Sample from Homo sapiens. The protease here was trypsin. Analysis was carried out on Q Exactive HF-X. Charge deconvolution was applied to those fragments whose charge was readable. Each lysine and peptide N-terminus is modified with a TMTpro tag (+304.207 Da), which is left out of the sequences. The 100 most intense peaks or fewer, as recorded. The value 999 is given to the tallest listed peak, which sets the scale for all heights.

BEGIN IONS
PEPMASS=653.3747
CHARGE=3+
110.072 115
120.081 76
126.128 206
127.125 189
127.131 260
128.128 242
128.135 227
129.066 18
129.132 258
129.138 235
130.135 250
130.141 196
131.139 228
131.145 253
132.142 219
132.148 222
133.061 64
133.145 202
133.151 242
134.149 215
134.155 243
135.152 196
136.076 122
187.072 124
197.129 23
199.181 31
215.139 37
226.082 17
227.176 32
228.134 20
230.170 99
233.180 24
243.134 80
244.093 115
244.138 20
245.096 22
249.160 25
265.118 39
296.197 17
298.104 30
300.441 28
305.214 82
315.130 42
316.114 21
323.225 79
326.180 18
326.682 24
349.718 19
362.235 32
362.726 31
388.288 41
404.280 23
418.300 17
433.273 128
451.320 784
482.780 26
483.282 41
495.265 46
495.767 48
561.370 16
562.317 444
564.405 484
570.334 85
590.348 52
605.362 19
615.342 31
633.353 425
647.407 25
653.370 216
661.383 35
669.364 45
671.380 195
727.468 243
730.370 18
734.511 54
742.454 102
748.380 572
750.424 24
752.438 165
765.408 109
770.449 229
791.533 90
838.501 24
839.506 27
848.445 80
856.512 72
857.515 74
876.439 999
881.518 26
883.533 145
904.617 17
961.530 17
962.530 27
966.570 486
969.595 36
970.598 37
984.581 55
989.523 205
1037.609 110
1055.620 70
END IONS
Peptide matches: {"GAEADQIIEYLK": 0.99}
PTMs: only the fixed ones
Molecular formula: C76[13C]14H146N16[15N]4O27
Monoisotopic mass: 1957.1017 Da
Intensity explained: 74%
Bond coverage: 11 of 11
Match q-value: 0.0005
Residues the ladder does not order: none
Interpreted peaks:
451.320 → y1
564.405 → y2
727.468 → y3
856.512 → y4
969.595 → y5
362.235 → b1
433.273 → b2
562.317 → b3
633.353 → b4
748.380 → b5
876.439 → b6
989.523 → b7
838.501 → y4-H2O
615.342 → b4-H2O
730.370 → b5-H2O
605.362 → a4
848.445 → a6
961.530 → a7
187.072 → internal-AD
199.181 → internal-II-CO
215.139 → internal-IE-CO
227.176 → internal-II
243.134 → internal-IE
244.093 → internal-DQ
298.104 → internal-EAD-H2O
315.130 → internal-ADQ
316.114 → internal-EAD
136.076 → immonium Y
305.214 → tag ion
126.128 → tag reporter
127.125 → tag reporter
127.131 → tag reporter
128.128 → tag reporter
128.135 → tag reporter
129.132 → tag reporter
129.138 → tag reporter
130.135 → tag reporter
130.141 → tag reporter
131.139 → tag reporter
131.145 → tag reporter
132.142 → tag reporter
132.148 → tag reporter
133.145 → tag reporter
133.151 → tag reporter
134.149 → tag reporter
134.155 → tag reporter
135.152 → tag reporter
244.138 → internal-IE isotope
245.096 → internal-DQ isotope
857.515 → y4 isotope
970.598 → y5 isotope